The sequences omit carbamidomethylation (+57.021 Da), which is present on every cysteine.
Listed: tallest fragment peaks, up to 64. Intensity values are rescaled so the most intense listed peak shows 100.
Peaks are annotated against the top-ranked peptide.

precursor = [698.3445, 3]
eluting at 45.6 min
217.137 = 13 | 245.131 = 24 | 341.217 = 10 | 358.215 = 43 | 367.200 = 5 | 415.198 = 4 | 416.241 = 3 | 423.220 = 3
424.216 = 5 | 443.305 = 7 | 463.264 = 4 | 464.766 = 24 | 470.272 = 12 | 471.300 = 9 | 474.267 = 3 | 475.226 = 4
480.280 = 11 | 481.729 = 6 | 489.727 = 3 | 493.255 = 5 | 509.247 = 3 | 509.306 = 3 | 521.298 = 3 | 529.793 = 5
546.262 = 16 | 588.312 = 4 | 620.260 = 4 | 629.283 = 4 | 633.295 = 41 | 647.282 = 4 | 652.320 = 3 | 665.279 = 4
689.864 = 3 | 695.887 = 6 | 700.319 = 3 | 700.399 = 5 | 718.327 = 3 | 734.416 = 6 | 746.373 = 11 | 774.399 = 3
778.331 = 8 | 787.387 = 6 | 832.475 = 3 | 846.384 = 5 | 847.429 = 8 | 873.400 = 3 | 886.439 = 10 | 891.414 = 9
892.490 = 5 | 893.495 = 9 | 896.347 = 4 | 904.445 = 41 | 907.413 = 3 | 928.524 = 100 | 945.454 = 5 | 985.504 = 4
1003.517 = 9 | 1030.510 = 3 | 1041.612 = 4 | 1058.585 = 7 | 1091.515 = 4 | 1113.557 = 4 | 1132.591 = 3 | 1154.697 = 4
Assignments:
y4: 475.226
y5: 546.262
y6: 633.295
y7: 746.373
y8: 847.429
y8²⁺: 424.216
y9: 904.445
y10: 1003.517
y15²⁺: 787.387
b2: 245.131
b7: 778.331
b8: 891.414
y9-H2O: 886.439
y10-H2O: 985.504
y10-H2O²⁺: 493.255
y11-H2O: 1113.557
b4-H2O: 415.198
b8-H2O: 873.400
a2: 217.137
Likeliest peptide: MISTSEEIAQVGTISANGER (confident)
PTMs: none | Chemical formula: C85H145N25O34S | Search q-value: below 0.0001 | Measured neutral mass: 2092.012 Da

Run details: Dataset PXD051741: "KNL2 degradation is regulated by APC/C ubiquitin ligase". The sample analysed here came from Arabidopsis thaliana. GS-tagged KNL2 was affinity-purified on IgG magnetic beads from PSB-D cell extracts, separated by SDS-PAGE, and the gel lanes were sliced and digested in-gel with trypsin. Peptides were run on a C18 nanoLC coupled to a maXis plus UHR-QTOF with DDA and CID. Sample details: extract: IgG bead affinity purification, in-gel tryptic digest. The proteins underwent trypsin digestion. The spectra were recorded on maXis.